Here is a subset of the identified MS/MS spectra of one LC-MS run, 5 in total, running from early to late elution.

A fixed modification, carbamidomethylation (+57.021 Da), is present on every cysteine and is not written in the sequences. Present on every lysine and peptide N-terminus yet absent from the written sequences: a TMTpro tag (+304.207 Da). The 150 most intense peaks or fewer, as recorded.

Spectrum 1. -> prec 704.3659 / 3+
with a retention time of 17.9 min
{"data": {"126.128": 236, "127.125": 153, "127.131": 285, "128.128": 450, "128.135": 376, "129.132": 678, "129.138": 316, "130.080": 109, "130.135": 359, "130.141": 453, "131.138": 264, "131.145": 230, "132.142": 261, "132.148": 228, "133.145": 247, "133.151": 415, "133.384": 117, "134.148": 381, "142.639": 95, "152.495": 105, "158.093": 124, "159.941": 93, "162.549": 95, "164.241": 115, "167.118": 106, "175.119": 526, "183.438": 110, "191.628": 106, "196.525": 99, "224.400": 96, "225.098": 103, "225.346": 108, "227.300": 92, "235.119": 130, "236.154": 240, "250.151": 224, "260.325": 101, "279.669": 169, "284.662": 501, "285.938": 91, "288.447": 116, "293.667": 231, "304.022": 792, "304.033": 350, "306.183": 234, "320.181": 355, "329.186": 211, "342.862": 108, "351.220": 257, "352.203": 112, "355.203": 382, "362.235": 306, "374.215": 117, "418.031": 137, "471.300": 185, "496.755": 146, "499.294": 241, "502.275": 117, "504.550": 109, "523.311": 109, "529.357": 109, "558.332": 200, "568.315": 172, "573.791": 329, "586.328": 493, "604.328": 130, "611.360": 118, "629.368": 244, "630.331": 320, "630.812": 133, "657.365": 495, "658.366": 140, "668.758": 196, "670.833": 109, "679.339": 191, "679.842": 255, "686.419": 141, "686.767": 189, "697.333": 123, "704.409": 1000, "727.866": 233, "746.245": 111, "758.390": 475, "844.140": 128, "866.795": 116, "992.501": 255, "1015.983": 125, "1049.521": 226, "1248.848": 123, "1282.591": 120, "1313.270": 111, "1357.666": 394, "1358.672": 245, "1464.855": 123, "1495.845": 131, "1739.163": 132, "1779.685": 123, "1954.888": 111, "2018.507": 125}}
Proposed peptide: GHSAPPGGPGPHQQQAGAR
Confidence: firm, 99%
Elemental formula: C83[13C]7H140N30[15N]2O27 | Precursor neutral mass: 2110.076 Da
Ion assignments: 126.13: reporter, 127.13: reporter, 127.13: reporter, 128.13: reporter, 128.14: reporter, 129.13: reporter, 129.14: reporter, 130.14: reporter, 130.14: reporter, 131.14: reporter, 131.15: reporter, 132.14: reporter, 132.15: reporter, 133.15: reporter, 133.15: reporter, 134.15: reporter, 158.09: y1-NH3, 175.12: y1, 225.10: internal HS, 235.12: internal PH, 250.15: b2²⁺, 284.66: b3-H2O²⁺, 293.67: b3²⁺, 320.18: b4-H2O²⁺, 329.19: b4²⁺, 362.24: b1, 374.22: y4, 471.30: a2, 496.76: y9²⁺, 499.29: b2, 502.28: y5, 558.33: a3, 568.32: b3-H2O, 573.79: y11²⁺, 586.33: b3, 629.37: a4, 630.33: y6, 630.81: y13²⁺, 657.37: b4, 658.37: b4 iso1, 670.83: y14-NH3²⁺, 679.34: y14²⁺, 679.84: y14²⁺ iso1, 727.87: y15²⁺, 758.39: y7, 992.50: y9, 1049.52: y10, 1357.67: y14, 1358.67: y14 iso1

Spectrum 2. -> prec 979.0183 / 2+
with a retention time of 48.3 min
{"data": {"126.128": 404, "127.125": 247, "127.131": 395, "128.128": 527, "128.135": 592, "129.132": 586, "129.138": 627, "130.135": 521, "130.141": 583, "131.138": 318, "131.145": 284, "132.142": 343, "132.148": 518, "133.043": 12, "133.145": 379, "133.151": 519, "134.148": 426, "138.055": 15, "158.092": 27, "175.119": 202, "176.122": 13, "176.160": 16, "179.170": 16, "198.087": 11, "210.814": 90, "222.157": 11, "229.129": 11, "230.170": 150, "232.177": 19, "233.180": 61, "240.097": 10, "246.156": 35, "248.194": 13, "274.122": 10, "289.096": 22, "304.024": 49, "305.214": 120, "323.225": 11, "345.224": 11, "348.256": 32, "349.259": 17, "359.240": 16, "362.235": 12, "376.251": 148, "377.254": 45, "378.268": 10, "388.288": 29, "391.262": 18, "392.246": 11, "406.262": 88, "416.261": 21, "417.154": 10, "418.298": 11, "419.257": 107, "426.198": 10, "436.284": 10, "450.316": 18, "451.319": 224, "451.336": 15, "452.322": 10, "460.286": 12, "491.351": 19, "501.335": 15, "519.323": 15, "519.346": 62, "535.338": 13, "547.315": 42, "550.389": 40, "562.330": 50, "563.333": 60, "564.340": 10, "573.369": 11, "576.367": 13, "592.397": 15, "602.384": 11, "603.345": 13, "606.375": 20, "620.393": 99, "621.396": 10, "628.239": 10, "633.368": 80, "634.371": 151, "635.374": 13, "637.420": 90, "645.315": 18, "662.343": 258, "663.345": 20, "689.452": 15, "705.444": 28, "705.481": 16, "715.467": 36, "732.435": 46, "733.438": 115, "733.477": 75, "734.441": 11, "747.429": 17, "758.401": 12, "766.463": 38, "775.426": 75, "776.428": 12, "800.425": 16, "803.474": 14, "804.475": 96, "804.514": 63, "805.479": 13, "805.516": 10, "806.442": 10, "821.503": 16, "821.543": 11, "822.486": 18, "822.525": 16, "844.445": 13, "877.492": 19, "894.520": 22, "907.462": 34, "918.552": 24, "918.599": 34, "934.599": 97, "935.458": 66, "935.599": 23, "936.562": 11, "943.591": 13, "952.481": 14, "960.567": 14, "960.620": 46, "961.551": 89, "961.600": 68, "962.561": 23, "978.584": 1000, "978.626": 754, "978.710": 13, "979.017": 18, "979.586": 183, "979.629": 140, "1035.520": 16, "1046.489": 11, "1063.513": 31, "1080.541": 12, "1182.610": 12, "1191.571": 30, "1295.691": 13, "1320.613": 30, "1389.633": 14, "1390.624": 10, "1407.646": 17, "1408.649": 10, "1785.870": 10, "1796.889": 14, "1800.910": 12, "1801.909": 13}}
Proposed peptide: NQDLCQQESVK
Confidence: firm, 99%
Elemental formula: C69[13C]14H139N19[15N]4O28S | Precursor neutral mass: 1956.022 Da
Ion assignments: 126.13: reporter, 127.13: reporter, 127.13: reporter, 128.13: reporter, 128.14: reporter, 129.13: reporter, 129.14: reporter, 130.14: reporter, 130.14: reporter, 131.14: reporter, 131.15: reporter, 132.14: reporter, 132.15: reporter, 133.04: imm. C(cam), 133.15: reporter, 133.15: reporter, 134.15: reporter, 305.21: whole tag, 391.26: a1, 417.15: internal CQQ, 419.26: b1, 451.32: y1, 452.32: y1 iso1, 519.32: a2, 547.32: b2, 550.39: y2, 620.39: y3-NH3, 621.40: y3-NH3 iso1, 637.42: y3, 645.32: b3-NH3, 662.34: b3, 663.35: b3 iso1, 747.43: a4, 758.40: b4-NH3, 766.46: y4, 775.43: b4, 776.43: b4 iso1, 877.49: y5-NH3, 894.52: y5, 907.46: a5, 935.46: b5, 979.02: precursor²⁺, 1035.52: a6, 1046.49: b6-NH3, 1063.51: b6, 1182.61: y7, 1191.57: b7, 1295.69: y8, 1320.61: b8, 1389.63: b9-H2O, 1407.65: b9, 1408.65: b9 iso1

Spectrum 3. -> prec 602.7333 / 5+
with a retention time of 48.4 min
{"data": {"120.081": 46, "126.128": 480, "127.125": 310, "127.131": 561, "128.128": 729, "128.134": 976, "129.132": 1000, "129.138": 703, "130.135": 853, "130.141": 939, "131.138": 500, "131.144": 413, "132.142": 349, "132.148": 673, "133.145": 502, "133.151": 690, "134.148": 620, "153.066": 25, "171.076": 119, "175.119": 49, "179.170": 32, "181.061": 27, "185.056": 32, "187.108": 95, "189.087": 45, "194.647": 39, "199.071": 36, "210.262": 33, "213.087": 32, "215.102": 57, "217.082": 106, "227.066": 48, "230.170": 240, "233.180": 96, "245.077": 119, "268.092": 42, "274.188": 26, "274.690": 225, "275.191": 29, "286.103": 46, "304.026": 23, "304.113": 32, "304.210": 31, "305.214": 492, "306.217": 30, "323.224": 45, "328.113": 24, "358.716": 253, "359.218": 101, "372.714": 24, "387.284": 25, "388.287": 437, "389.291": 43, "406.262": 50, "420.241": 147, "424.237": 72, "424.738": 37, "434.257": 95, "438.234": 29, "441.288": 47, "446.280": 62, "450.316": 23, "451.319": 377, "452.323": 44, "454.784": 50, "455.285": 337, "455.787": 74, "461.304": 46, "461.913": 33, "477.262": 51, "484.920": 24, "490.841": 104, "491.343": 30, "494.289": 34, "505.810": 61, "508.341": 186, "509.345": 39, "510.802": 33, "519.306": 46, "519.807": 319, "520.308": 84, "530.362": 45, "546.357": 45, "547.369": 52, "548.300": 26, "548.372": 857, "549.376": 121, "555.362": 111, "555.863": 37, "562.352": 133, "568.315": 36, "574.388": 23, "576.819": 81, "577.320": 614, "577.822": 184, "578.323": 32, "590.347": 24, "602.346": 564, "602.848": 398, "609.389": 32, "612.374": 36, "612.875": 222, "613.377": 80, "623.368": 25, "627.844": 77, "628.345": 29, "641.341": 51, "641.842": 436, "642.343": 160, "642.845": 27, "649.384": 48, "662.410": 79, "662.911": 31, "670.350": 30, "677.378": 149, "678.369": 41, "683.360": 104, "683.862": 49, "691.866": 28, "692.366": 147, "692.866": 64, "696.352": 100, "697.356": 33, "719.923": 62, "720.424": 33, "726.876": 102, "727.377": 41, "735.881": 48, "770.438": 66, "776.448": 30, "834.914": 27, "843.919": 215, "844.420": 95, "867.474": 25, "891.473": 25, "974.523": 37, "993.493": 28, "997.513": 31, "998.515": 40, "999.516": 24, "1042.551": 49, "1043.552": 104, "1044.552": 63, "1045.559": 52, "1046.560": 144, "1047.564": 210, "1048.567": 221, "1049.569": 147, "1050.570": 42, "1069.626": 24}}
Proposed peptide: DGKEDETSTDVDEKPK
Confidence: firm, 99%
Elemental formula: C104[13C]28H217N23[15N]8O46 | Precursor neutral mass: 3008.630 Da
Ion assignments: 126.13: reporter, 127.13: reporter, 127.13: reporter, 128.13: reporter, 128.13: reporter, 129.13: reporter, 129.14: reporter, 130.14: reporter, 130.14: reporter, 131.14: reporter, 131.14: reporter, 132.14: reporter, 132.15: reporter, 133.15: reporter, 133.15: reporter, 134.15: reporter, 171.08: internal TS-H2O, 187.11: internal DV-CO, 189.09: internal TS, 199.07: internal TD-H2O, 215.10: internal DV, 217.08: internal TD, 227.07: internal ED-H2O, 245.08: internal ED, 274.69: y2²⁺, 275.19: y2²⁺ iso1, 286.10: internal STD-H2O, 304.11: internal STD, 305.21: whole tag, 306.22: whole tag iso1, 420.24: b1, 446.28: b3-H2O²⁺, 451.32: y1, 452.32: y1 iso1, 455.29: b3²⁺, 455.79: b3²⁺ iso1, 477.26: b2, 490.84: y3²⁺, 491.34: y3²⁺ iso1, 510.80: b4-H2O²⁺, 519.81: b4²⁺, 520.31: b4²⁺ iso1, 530.36: y2-H2O, 546.36: y4-H2O²⁺, 548.37: y2, 549.38: y2 iso1, 555.36: y4²⁺, 555.86: y4²⁺ iso1, 562.35: internal KE, 568.32: b5-H2O²⁺, 577.32: b5²⁺, 577.82: b5²⁺ iso1, 578.32: b5²⁺ iso2, 612.88: y5²⁺, 613.38: y5²⁺ iso1, 641.84: b6²⁺, 642.34: b6²⁺ iso1, 642.85: b6²⁺ iso2, 662.41: y6²⁺, 662.91: y6²⁺ iso1, 677.38: internal KED, 683.36: b7-H2O²⁺, 683.86: b7-H2O²⁺ iso1, 692.37: b7²⁺, 692.87: b7²⁺ iso1, 719.92: y7²⁺, 720.42: y7²⁺ iso1, 726.88: b8-H2O²⁺, 727.38: b8-H2O²⁺ iso1, 735.88: b8²⁺, 776.45: internal VDEK, 834.91: b10-H2O²⁺, 843.92: b10²⁺, 844.42: b10²⁺ iso1

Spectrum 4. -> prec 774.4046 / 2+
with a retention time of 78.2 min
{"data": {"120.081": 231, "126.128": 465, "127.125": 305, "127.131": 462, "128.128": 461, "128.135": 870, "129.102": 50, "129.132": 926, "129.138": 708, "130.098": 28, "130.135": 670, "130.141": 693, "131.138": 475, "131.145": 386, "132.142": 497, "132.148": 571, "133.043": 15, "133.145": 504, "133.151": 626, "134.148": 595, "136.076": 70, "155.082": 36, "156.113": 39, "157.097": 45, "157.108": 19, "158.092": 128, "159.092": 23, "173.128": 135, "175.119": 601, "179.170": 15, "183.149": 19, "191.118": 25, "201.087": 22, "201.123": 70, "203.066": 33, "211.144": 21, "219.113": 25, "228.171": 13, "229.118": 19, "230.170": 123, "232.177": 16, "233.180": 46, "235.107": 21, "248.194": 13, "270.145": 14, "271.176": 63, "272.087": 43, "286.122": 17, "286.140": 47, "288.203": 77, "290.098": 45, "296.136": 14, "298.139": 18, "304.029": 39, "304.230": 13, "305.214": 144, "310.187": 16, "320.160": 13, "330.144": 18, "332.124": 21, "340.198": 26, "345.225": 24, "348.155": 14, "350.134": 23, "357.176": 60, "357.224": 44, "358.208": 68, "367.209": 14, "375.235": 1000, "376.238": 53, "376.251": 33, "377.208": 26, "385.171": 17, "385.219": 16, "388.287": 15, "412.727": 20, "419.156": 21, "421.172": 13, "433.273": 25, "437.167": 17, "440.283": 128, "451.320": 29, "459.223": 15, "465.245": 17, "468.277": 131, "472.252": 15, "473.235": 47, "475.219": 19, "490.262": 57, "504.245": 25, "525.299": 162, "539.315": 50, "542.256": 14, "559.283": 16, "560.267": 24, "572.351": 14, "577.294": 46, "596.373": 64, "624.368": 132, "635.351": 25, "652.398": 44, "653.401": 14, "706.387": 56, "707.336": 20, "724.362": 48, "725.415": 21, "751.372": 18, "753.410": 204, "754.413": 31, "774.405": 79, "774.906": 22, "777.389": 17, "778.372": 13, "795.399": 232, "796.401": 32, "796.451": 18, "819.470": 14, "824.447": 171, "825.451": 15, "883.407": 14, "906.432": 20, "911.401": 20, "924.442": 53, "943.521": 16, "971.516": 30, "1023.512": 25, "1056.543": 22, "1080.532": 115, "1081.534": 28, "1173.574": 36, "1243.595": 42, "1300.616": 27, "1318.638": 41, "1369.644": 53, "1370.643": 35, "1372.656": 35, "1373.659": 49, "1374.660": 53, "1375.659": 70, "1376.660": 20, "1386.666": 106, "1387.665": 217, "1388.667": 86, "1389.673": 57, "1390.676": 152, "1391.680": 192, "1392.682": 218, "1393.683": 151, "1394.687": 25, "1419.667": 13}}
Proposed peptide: YGVEAFSDSLR
Confidence: firm, 99%
Elemental formula: C63[13C]7H107N15[15N]2O22 | Precursor neutral mass: 1546.795 Da
Ion assignments: 120.08: imm. F, 126.13: reporter, 127.13: reporter, 127.13: reporter, 128.13: reporter, 128.14: reporter, 129.10: internal GV-CO, 129.13: reporter, 129.14: reporter, 130.14: reporter, 130.14: reporter, 131.14: reporter, 131.15: reporter, 132.14: reporter, 132.15: reporter, 133.15: reporter, 133.15: reporter, 134.15: reporter, 136.08: imm. Y, 157.10: internal GV, 157.11: y1-H2O, 158.09: y1-NH3, 173.13: internal SL-CO, 175.12: y1, 191.12: internal AF-CO, 201.09: internal EA, 201.12: internal SL, 203.07: internal SD, 219.11: internal AF, 229.12: internal VE, 235.11: internal FS, 271.18: y2-NH3, 272.09: internal SDS-H2O, 286.14: internal GVE, 288.20: y2, 290.10: internal SDS, 305.21: whole tag, 330.14: internal EAF-H2O, 332.12: internal FSD-H2O, 348.16: internal EAF, 350.13: internal FSD, 357.18: internal GVEA, 357.22: y3-H2O, 358.21: y3-NH3, 375.24: y3, 376.24: y3 iso1, 421.17: internal AFSD, 437.17: internal FSDS, 440.28: a1, 468.28: b1, 472.25: y4-H2O, 473.24: y4-NH3, 490.26: y4, 525.30: b2, 559.28: y5-H2O, 560.27: y5-NH3, 577.29: y5, 596.37: a3, 624.37: b3, 707.34: y6-NH3, 724.36: y6, 725.42: a4, 753.41: b4, 754.41: b4 iso1, 774.41: precursor²⁺, 774.91: precursor²⁺ iso1, 777.39: y7-H2O, 778.37: y7-NH3, 795.40: y7, 796.40: y7 iso1, 796.45: a5, 824.45: b5, 825.45: b5 iso1, 906.43: y8-H2O, 924.44: y8, 943.52: a6, 971.52: b6, 1023.51: y9, 1080.53: y10, 1081.53: y10 iso1, 1173.57: b8

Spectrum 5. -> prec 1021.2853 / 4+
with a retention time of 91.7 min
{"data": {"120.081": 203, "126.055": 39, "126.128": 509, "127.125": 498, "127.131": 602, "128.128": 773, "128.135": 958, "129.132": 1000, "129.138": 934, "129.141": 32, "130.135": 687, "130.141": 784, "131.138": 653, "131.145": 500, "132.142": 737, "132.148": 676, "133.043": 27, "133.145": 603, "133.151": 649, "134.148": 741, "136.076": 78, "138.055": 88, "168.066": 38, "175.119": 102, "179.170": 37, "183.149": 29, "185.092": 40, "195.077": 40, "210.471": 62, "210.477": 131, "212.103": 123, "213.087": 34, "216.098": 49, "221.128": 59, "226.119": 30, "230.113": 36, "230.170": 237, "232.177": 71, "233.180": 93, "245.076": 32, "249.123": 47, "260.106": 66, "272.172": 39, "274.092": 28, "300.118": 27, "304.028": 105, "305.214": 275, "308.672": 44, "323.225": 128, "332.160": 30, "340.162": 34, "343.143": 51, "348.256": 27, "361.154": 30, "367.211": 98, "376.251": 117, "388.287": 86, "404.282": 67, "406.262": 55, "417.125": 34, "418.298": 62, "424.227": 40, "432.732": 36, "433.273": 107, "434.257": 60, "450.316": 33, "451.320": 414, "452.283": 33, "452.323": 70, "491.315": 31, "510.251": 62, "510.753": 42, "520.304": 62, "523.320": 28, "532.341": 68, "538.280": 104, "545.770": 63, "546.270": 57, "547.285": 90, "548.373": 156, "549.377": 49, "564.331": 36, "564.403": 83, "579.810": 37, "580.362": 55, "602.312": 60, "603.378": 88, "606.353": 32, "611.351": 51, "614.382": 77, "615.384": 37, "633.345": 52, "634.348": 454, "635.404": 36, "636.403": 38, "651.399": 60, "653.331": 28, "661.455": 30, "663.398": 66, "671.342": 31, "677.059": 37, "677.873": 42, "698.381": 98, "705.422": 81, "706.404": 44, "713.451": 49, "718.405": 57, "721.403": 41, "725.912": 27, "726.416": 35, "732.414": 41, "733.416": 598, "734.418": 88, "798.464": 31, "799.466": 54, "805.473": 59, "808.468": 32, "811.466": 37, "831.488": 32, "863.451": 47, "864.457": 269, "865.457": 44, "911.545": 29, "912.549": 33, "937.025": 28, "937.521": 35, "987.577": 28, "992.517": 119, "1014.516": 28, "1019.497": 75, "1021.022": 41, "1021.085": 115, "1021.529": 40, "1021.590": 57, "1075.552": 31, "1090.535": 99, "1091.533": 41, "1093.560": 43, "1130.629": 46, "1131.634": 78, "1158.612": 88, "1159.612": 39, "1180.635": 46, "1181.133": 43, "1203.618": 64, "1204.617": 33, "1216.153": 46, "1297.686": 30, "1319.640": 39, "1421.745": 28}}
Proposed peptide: AGSNVMQTFTFYASEDKLENRGNYVAEK
Confidence: firm, 99%
Elemental formula: C162[13C]21H284N40[15N]6O56S | Precursor neutral mass: 4081.112 Da
Ion assignments: 120.08: imm. F, 126.13: reporter, 127.13: reporter, 127.13: reporter, 128.13: reporter, 128.14: reporter, 129.13: reporter, 129.14: reporter, 129.14: reporter, 130.14: reporter, 130.14: reporter, 131.14: reporter, 131.15: reporter, 132.14: reporter, 132.15: reporter, 133.15: reporter, 133.15: reporter, 134.15: reporter, 136.08: imm. Y, 305.21: whole tag, 343.14: internal MQT-H2O, 348.26: a1, 361.15: internal MQT, 376.25: b1, 433.27: b2, 451.32: y1, 452.32: y1 iso1, 520.30: b3, 580.36: y2, 606.35: a4, 634.35: b4, 651.40: y3, 677.06: y12³⁺, 677.87: y9²⁺, 705.42: a5, 733.42: b5, 734.42: b5 iso1, 864.46: b6, 865.46: b6 iso1, 992.52: b7, 1075.55: b8-H2O, 1093.56: b8, 1180.64: y15²⁺, 1181.13: y15²⁺ iso1, 1216.15: y16²⁺, 1297.69: y17²⁺, 1421.75: y19²⁺
Another precursor seems to contribute: FAIYLPPQAESAK, 2+, precursor 1022.09. Ions: 523.32: b2, 636.40: b3, 799.47: b4, 912.55: b5, 937.52: y6, 1131.63: y8

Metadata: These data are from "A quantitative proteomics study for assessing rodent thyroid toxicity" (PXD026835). In terms of species, the sample is from Rattus norvegicus. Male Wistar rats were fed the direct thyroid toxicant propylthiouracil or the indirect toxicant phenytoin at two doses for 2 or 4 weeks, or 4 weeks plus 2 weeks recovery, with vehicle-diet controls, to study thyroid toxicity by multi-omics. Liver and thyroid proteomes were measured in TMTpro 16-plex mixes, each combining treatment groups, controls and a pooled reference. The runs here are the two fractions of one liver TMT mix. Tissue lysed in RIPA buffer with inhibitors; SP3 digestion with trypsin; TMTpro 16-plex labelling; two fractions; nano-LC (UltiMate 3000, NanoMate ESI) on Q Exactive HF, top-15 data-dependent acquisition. Enzymatic digestion was performed using trypsin. Run on Q Exactive HF, fragmented with HCD.